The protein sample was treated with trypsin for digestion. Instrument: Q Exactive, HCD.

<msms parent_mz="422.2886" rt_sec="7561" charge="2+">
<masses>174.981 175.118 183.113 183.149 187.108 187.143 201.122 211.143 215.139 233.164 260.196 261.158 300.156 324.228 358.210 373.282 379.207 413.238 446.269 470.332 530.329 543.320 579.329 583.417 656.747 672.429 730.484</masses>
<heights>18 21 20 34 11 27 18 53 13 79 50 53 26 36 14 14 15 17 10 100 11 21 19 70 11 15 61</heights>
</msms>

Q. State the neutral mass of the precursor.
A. 842.563 Da, from (m/z − 1.00728) × 2.

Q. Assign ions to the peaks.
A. int LP-CO at 183.149, int LP at 211.143, a2 at 233.164, y2 at 260.196, b2 at 261.158, int LPL at 324.228, int FLP at 358.210, y3 at 373.282, y4 at 470.332, y5 at 583.417, y6 at 730.484

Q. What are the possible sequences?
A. IFLPLIK (confident, 99%)

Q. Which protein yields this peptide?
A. Uncharacterized protein aq_1612 (aq_1612, O67542), residues 335 to 341.

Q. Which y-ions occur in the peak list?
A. y2, y3, y4, y5 and y6.

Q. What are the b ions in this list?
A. b2.